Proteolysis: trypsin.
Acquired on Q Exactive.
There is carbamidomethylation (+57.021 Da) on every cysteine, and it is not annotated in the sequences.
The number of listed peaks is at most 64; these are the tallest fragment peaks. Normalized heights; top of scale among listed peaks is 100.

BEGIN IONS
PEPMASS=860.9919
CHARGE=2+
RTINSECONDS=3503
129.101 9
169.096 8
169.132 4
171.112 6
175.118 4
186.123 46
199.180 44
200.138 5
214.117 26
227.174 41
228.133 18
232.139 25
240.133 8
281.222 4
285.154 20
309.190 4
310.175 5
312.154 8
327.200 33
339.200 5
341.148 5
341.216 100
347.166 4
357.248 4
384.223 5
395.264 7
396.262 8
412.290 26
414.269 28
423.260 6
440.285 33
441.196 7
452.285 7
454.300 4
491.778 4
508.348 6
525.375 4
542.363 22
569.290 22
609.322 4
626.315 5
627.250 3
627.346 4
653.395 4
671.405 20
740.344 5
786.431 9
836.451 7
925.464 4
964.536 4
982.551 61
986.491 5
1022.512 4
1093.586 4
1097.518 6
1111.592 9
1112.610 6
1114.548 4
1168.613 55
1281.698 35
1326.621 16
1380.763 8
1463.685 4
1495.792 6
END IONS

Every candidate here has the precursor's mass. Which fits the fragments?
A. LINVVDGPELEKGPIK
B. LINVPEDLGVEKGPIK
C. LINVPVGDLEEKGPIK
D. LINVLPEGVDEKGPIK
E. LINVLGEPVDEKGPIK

LINVLGEPVDEKGPIK, labeled E. How many b and y ions does each candidate match? 9 for A, 9 for B, 9 for C, 11 for D and 14 for E.

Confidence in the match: 99%
Annotation: y1-H2O at 129.101 | internal LG at 171.112 | internal KG at 186.123 | a2 at 199.180 | internal IN-CO at 200.138 | internal NV at 214.117 | b2 at 227.174 | internal IN at 228.133 | internal PVD at 312.154 | internal INV at 327.200 | b3 at 341.216 | y3 at 357.248 | internal NVLG at 384.223 | a4 at 412.290 | y4 at 414.269 | b4-NH3 at 423.260 | b4 at 440.285 | internal EPVD at 441.196 | y9 2+ at 491.778 | y5 at 542.363 | internal PVDEK at 569.290 | internal PVDEKG at 626.315 | y6-H2O at 653.395 | y6 at 671.405 | y7 at 786.431 | y9-H2O at 964.536 | y9 at 982.551 | y10-H2O at 1093.586 | y10 at 1111.592 | y11 at 1168.613 | y12 at 1281.698 | y13 at 1380.763